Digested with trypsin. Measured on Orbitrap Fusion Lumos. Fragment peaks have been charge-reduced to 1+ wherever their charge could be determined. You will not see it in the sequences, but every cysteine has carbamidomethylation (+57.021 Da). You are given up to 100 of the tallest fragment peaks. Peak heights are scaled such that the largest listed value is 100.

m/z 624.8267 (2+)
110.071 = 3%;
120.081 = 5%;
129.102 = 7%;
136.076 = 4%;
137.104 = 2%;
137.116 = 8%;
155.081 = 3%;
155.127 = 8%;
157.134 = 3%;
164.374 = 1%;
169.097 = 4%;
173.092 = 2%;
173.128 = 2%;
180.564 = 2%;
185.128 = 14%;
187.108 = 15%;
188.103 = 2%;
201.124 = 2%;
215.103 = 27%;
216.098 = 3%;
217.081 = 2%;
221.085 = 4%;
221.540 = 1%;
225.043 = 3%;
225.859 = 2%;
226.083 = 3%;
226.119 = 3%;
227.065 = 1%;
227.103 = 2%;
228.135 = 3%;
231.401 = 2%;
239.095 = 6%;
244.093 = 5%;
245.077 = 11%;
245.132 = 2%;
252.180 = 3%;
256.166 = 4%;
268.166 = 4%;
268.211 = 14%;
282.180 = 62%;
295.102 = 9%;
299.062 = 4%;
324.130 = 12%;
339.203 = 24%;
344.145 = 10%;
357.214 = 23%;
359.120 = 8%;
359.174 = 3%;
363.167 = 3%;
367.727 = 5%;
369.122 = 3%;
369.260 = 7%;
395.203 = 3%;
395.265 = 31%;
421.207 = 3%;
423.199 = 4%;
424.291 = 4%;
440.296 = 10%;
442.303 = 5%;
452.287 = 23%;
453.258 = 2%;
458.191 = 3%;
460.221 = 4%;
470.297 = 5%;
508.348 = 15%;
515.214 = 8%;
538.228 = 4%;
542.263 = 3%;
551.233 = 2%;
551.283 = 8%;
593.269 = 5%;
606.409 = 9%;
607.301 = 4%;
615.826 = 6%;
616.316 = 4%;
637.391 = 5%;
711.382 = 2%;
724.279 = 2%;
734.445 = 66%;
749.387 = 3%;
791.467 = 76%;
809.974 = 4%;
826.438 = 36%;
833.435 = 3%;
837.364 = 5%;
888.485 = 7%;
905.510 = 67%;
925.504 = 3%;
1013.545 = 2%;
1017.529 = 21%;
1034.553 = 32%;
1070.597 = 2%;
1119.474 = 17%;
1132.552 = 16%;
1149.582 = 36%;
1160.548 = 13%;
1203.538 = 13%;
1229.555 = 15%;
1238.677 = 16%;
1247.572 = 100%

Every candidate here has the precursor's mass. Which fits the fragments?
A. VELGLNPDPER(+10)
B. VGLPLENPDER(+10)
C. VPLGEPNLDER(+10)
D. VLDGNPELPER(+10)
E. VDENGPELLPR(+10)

E, sequence VDENGPELLPR(+10). A count of matched b and y ions gives 2 for A, 2 for B, 2 for C, 2 for D and 16 for E.

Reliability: 99%
Peaks accounted for: 185.128 = y1; 282.180 = y2; 395.265 = y3; 508.348 = y4; 637.391 = y5; 734.445 = y6; 367.727 = y6++; 791.467 = y7; 905.510 = y8; 453.258 = y8++; 1034.553 = y9; 1149.582 = y10; 215.103 = b2; 344.145 = b3; 458.191 = b4; 515.214 = b5; 888.485 = y8-NH3; 1017.529 = y9-NH3; 1132.552 = y10-NH3; 724.279 = b7-NH3; 837.364 = b8-NH3; 187.108 = a2; 615.826 = precursor-H2O++; 616.316 = precursor-NH3++; 155.081 = internal-GP; 216.098 = internal-EN-CO; 217.081 = internal-DE-CO; 226.083 = internal-EN-H2O; 227.065 = internal-DE-H2O; 227.103 = internal-PE; 244.093 = internal-EN; 245.077 = internal-DE; 359.120 = internal-DEN